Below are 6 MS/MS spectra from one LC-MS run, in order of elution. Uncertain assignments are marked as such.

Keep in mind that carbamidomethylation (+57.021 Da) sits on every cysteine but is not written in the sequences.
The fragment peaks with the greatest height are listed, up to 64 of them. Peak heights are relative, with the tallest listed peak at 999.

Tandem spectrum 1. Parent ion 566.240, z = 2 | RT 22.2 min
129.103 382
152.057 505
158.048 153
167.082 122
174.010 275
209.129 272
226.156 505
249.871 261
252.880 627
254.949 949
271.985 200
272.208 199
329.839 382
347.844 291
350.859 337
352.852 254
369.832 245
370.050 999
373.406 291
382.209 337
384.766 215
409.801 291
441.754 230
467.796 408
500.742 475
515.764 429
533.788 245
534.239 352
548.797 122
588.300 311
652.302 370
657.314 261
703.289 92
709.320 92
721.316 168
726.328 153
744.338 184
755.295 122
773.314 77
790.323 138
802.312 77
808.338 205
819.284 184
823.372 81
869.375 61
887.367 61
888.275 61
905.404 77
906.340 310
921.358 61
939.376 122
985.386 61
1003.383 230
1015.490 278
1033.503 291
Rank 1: KPSS[Phospho]PSSSM[Oxidation]K
Confidence: moderate, 80%
Competing matches: KPS[Phospho]SPSSSM[Oxidation]K, very low, 15%
Too few site-determining ions to place the modification firmly.
Peak labels for the first candidate: [(652.302, "y6"), (819.284, "y7"), (906.340, "y8"), (1003.383, "y9"), (226.156, "b2"), (985.386, "b9"), (129.103, "y1-H2O"), (588.300, "y6-CH4SO"), (721.316, "y7-H3PO4"), (808.338, "y8-H3PO4"), (905.404, "y9-H3PO4"), (209.129, "b2-NH3"), (382.209, "b4-H3PO4")]

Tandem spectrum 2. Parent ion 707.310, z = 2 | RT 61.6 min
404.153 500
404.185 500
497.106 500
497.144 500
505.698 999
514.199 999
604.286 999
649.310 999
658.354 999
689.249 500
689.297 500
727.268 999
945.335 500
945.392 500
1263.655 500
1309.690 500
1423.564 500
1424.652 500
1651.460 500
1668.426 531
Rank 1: unassigned

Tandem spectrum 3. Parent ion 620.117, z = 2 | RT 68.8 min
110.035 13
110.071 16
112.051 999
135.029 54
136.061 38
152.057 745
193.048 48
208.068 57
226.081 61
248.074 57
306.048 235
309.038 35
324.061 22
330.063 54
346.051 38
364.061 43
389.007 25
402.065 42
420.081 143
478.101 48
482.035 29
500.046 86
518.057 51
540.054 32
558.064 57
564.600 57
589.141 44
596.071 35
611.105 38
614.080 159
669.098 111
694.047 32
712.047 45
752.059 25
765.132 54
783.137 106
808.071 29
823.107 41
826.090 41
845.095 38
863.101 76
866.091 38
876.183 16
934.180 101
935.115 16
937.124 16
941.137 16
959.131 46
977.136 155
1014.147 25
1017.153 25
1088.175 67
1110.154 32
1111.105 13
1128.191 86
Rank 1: not identified

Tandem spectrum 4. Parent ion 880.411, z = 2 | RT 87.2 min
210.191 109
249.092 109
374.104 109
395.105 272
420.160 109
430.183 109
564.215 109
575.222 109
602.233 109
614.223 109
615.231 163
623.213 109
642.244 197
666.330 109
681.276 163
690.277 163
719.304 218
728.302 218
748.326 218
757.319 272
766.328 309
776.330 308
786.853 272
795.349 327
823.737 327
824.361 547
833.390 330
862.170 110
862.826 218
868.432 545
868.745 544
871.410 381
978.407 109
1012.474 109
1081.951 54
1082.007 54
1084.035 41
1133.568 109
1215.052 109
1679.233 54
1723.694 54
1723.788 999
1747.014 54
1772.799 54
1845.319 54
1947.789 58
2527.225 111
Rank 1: unidentified

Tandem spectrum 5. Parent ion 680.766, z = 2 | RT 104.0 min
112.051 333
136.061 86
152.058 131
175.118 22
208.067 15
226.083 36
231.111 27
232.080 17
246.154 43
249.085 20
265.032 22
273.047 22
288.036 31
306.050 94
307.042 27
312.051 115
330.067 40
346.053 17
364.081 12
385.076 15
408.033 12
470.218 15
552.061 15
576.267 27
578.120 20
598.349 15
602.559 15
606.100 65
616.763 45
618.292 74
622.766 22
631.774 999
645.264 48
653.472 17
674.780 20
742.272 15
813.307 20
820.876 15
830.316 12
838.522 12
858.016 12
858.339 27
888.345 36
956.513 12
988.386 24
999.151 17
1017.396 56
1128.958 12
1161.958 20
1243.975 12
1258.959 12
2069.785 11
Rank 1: no reliable match

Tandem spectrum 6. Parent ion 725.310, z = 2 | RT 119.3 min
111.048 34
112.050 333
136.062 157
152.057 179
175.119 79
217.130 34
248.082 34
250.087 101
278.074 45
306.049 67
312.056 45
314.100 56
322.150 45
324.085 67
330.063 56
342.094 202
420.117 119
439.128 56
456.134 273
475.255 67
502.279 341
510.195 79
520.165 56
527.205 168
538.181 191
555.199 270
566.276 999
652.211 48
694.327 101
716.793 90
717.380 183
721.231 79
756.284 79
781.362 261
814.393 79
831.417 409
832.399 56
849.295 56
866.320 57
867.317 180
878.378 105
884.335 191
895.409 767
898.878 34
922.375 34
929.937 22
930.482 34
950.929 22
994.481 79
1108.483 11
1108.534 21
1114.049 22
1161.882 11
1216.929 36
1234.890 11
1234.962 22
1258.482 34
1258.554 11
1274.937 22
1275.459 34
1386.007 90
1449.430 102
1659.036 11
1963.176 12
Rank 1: no confident match

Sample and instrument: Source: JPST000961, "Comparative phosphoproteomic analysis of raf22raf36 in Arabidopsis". The sample under study is from Arabidopsis thaliana. The study examines how the Raf-like kinases Raf36 and Raf22, which act downstream of SnRK2 kinases, shape abscisic acid (ABA) signalling in Arabidopsis. Phosphoproteomes of wild-type and raf22raf36-1 double mutant plants were compared to find proteins phosphorylated downstream of these kinases. Digestion: trypsin. MS instrument: TripleTOF 5600.